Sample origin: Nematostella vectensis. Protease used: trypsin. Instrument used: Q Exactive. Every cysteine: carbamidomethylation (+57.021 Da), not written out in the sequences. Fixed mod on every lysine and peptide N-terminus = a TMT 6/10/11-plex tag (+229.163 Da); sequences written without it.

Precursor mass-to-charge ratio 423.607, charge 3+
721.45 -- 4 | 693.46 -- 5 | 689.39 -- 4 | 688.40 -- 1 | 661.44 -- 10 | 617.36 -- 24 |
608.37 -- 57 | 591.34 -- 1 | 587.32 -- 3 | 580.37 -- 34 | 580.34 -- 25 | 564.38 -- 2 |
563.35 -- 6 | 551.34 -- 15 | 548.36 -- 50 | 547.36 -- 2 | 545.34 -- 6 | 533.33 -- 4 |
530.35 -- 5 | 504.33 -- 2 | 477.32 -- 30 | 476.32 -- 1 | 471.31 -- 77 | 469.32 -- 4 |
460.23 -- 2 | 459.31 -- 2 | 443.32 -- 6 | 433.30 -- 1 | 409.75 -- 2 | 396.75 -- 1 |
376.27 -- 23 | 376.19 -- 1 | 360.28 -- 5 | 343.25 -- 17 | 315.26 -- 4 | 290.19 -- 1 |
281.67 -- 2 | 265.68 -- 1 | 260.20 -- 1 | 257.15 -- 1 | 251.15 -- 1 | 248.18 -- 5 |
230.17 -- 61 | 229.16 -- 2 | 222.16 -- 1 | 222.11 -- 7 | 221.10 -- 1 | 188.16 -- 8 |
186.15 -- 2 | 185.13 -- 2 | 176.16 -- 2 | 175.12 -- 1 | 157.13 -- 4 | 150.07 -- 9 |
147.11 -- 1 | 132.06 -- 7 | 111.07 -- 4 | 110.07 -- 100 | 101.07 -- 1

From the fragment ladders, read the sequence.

The neutral mass calculated from the precursor m/z 423.607 and charge 3+ is 1267.799 Da.

We read the y series from the C-terminus, starting from water plus a proton (19.018):
y1 376.27: +357.25 = K(+229.16)
y2 477.32: +101.05 = T
y3 548.36: +71.04 = A
y4 661.44: +113.08 = L/I
Subtracting the last y ion from MH+: 607.37 = a gap, left open

b ladder, starting at 1.007 for a proton, read from the N-terminus:
b1 343.25: +342.24 = L/I with the terminal +229.16
b2 471.31: +128.06 = Q
b3 608.37: +137.06 = H
b4 721.45: +113.08 = L/I
From: last b ion; to: whole peptide (MH+ - H2O); difference: 529.35 = a gap, left open

It matches LQHLATK, which is 1267.802 Da by calculation. The steps do not tell L from I, so the letters chosen there are not shown by the ladders.

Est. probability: 99%
Assignments: y1 +K 376.27, y2 +T 477.32, y3 +A 548.36, y4 +L 661.44, b1 +L 343.25, b2 +Q 471.31, b3 +H 608.37, b4 +L 721.45, b5(2+) +A 396.75, y2-H2O 459.31, y3-H2O 530.35, y3-H2O(2+) 265.68, b3-NH3 591.34, a1 315.26, a2 443.32, a3 580.37, a4 693.46, LA-CO internal 157.13, LA internal 185.13, HL internal 251.15, imm(Q) 101.07, imm(H) 110.07, tag ion 230.17, imm(H)+i 111.07